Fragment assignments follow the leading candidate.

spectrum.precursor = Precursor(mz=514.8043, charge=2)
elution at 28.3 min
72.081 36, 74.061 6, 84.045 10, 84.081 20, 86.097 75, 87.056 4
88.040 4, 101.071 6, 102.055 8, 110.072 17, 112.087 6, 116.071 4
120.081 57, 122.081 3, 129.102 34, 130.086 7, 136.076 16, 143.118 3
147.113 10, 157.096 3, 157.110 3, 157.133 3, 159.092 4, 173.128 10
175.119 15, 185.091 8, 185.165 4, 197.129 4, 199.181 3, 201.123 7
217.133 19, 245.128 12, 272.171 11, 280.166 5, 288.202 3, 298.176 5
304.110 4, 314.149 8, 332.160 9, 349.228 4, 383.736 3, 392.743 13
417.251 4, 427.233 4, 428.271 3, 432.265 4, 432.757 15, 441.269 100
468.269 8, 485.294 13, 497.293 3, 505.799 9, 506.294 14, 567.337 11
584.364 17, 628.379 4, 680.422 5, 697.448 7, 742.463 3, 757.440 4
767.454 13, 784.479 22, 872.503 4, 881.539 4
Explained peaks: y1 = 175.119, y2 = 272.171, y3 = 428.271, y4 = 584.364, y5 = 697.448, y5 2+ = 349.228, b6 = 757.440, y4-NH3 = 567.337, y5-NH3 = 680.422, b2-H2O = 185.091, a1 = 74.061, prec-H2O 2+ = 505.799, prec-NH3 2+ = 506.294, immonium E-H2O = 84.045, immonium L/I = 86.097, immonium E = 102.055, immonium R-NH3 = 112.087
Top hit: TTEIRRPR
Probability correct: 0.90
PTMs: none | Elemental formula: C42H77N17O13 | Calculated mass: 1027.5887 Da | Explained intensity: 28% | Backbone bonds with an ion: 5 of 7 | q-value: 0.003 | Measured neutral mass: 1027.594 Da | Order not shown by the fragments: T1-E3

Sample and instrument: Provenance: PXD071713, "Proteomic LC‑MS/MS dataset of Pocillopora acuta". Source organism: Pocillopora acuta. The sample: material: whole larvae (pool of 10); time: stage 4 settler. The peptides result from digestion with trypsin. Tandem mass spectra were obtained on Q Exactive HF by means of HCD fragmentation.